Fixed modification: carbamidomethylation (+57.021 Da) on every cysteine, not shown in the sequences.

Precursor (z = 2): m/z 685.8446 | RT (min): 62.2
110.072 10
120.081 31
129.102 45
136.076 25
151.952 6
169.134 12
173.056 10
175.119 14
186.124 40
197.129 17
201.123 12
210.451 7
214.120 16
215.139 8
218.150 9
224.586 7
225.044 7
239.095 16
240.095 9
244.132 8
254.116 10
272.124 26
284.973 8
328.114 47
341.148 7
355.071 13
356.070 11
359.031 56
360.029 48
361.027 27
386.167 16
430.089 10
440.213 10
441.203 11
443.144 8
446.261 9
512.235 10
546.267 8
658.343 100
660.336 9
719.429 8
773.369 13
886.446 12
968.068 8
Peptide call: DGVNVLDPDDLAK
Confidence: 0.99
Also possible: nothing close
Elemental formula: C58H95N15O23
Theoretical neutral mass: 1369.6725 Da
Error: +1.5 ppm
Share of listed intensity explained: 42%
Source protein: GLNA, glutamine synthase (GLNA, B7G6Q6)
Species: Phaeodactylum tricornutum
Measured neutral mass: 1369.675 Da
Marked peaks: 129.10 y1-H2O | 173.06 b2 | 201.12 y2-NH3 | 218.15 y2 | 244.13 a3 | 254.12 b3-H2O | 272.12 b3 | 328.11 internal DPD | 386.17 b4 | 443.14 internal DPDD | 446.26 y4 | 512.24 internal PDDLA | 658.34 y6 | 773.37 y7 | 886.45 y8

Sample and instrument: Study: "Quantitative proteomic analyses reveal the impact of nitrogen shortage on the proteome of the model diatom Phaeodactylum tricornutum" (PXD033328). The sample was taken from Phaeodactylum tricornutum. Recorded for this sample: strain: Pt1 CCMP2561; material: cells; time: 7 days. The protein sample was treated with trypsin for digestion. The mass spectrometer used was Q Exactive HF, with HCD as the fragmentation method.